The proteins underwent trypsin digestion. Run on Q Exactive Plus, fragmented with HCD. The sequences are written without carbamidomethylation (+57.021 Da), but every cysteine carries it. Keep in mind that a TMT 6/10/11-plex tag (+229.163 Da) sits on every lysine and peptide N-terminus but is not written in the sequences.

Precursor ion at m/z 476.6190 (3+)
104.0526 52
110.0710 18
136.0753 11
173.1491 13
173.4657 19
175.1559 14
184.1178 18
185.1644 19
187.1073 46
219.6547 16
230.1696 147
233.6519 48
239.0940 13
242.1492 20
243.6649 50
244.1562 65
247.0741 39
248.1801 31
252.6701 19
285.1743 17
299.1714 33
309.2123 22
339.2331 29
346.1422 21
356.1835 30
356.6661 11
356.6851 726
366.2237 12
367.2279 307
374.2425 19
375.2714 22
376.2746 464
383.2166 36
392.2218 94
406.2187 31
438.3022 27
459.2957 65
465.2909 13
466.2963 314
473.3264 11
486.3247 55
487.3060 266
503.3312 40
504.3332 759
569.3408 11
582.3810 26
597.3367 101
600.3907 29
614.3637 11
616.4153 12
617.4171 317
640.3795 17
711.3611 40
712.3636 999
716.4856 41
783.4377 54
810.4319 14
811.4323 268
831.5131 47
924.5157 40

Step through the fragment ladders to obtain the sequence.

The precursor ion at m/z 476.6190 carries charge 3+, so its neutral mass is 1426.835 Da.

y ladder (C-terminus first), start = water + proton (19.018):
y1 376.2746: +357.2568 = K(+229.16)
y2 504.3332: +128.0586 = Q
y3 617.4171: +113.0839 = L/I
y4 716.4856: +99.0685 = V
y5 831.5131: +115.0275 = D
Intact peptide (MH+) less the final y ion: 596.33 = residues left unassigned

b fragments, read from the N-terminus, starting with one proton (1.007):
b1 367.2279: +366.2206 = H with the terminal +229.16
b2 466.2963: +99.0684 = V
b3 597.3367: +131.0404 = M
b4 712.3636: +115.0269 = D
b5 811.4323: +99.0687 = V
b6 924.5157: +113.0834 = L/I
Delta mass, final b ion to full peptide (MH+ minus water): 485.32 = maybe K(+229.16) + Q; order not shown

Match = HVMDVLQK, mass (calc.) = 1426.837 Da. Note that the steps do not separate L from I.

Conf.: 99%
Annotation: b4 (712.3636); y2 (504.3332); b4(2+) (356.6851); y1 (376.2746); y3 (617.4171); b2 (466.2963); b1 (367.2279); b5 (811.4323); y2-NH3 (487.3060); whole tag (230.1696); b3 (597.3367); y2-NH3(2+) (244.1562); y2-H2O (486.3247); a5 (783.4377); imm M (104.0526); b2(2+) (233.6519); y5 (831.5131); y4 (716.4856); b6 (924.5157); int MD (247.0741); b3(2+) (299.1714); b5(2+) (406.2187); a1 (339.2331); y3-NH3 (600.3907); a2 (438.3022); y3(2+) (309.2123); int VMD (346.1422); int LQ (242.1492); y2(2+) (252.6701); imm H (110.0710); b1(2+) (184.1178); a3 (569.3408)